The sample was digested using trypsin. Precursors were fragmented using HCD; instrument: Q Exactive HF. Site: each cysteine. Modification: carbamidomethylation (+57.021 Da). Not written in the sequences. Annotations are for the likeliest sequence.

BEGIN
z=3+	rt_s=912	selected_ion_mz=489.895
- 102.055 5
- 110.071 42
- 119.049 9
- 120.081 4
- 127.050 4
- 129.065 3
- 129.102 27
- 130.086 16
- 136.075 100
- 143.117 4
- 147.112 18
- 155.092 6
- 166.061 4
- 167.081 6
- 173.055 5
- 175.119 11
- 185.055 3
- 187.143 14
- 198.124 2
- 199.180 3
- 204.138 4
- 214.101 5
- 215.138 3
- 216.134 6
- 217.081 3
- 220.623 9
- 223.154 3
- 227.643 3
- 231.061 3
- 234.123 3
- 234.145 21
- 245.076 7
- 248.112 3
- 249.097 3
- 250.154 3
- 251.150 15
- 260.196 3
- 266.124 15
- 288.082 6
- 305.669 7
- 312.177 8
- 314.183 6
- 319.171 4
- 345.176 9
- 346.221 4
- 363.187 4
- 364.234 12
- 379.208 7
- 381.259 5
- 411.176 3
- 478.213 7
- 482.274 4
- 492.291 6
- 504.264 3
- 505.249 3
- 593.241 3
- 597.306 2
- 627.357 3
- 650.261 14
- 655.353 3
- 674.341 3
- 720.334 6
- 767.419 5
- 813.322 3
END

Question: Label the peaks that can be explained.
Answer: 102.055 (immonium E), 110.071 (immonium H), 129.102 (y1-H2O), 130.086 (y1-NH3), 136.075 (immonium Y), 147.112 (y1), 173.055 (int(GD)), 199.180 (a2), 216.134 (y2-H2O), 217.081 (int(ES)), 223.154 (int(LH-CO)), 231.061 (int(DD)), 234.145 (y2), 245.076 (int(DE)), 251.150 (int(LH)), 266.124 (int(HQ)), 288.082 (int(GDD)), 345.176 (y3-H2O), 346.221 (b3-H2O), 363.187 (y3), 364.234 (b3), 379.208 (int(LHQ)), 478.213 (y4), 492.291 (b4), 593.241 (y5), 627.357 (a5), 650.261 (y6), 655.353 (b5), 813.322 (y7)

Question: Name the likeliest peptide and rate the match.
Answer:
1. LLHQYYGDDESK | 95%